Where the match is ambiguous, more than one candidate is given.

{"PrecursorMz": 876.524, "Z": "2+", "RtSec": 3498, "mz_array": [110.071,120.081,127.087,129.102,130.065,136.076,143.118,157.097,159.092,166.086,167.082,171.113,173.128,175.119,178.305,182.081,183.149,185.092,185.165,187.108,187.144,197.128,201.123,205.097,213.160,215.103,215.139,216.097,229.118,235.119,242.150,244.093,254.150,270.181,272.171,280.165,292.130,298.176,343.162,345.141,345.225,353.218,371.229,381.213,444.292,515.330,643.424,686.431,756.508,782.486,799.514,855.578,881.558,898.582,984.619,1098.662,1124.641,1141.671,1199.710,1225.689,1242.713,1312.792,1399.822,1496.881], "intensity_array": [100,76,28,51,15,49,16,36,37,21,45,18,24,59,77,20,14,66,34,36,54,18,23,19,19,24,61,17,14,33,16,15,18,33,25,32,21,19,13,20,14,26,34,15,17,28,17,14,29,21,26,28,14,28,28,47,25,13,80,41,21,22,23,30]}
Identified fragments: none
Putative peptide: not identified
Neutral mass: 1751.033 Da

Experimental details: In terms of species, the sample is from Scylla paramamosain. The peptides come from proteins digested with trypsin. Fragment spectra were generated by HCD and measured on Orbitrap Fusion Lumos.